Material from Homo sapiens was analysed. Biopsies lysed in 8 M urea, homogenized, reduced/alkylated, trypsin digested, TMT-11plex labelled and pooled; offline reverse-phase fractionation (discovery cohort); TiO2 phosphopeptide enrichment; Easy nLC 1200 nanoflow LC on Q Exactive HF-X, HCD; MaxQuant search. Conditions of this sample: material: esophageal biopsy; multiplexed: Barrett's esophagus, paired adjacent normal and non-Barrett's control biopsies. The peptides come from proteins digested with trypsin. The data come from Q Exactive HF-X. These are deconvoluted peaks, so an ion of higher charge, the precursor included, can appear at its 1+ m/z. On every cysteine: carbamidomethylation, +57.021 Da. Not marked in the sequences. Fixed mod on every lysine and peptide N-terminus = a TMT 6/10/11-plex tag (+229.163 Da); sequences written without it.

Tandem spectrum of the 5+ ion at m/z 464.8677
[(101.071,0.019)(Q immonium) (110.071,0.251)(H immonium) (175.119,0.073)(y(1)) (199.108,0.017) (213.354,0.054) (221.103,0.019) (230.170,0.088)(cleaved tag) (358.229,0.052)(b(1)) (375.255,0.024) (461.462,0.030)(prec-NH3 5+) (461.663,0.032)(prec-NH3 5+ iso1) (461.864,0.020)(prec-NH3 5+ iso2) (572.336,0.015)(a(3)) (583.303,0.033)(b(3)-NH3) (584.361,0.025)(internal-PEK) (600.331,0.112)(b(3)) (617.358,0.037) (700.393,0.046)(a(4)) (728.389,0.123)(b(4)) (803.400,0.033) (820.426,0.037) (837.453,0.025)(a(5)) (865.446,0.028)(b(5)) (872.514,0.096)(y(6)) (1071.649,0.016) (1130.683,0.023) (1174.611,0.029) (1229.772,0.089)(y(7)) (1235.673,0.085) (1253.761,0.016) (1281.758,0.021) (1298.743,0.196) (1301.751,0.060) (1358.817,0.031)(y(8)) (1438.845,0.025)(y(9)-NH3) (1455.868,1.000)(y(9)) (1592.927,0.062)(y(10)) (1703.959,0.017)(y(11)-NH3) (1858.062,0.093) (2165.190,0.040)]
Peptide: QQNQHPEKPGGKER
Match confidence: 0.99
Modified residues: only the fixed ones
Molecular formula: C91[13C]12H169N28[15N]3O29
Mass error: +0.2 ppm
Share of listed intensity explained: 74%
Backbone bonds with an ion: 8 of 13
Neutral mass: 2319.302 Da
Order not fixed by the main ion series: Q2-N3, P9-E13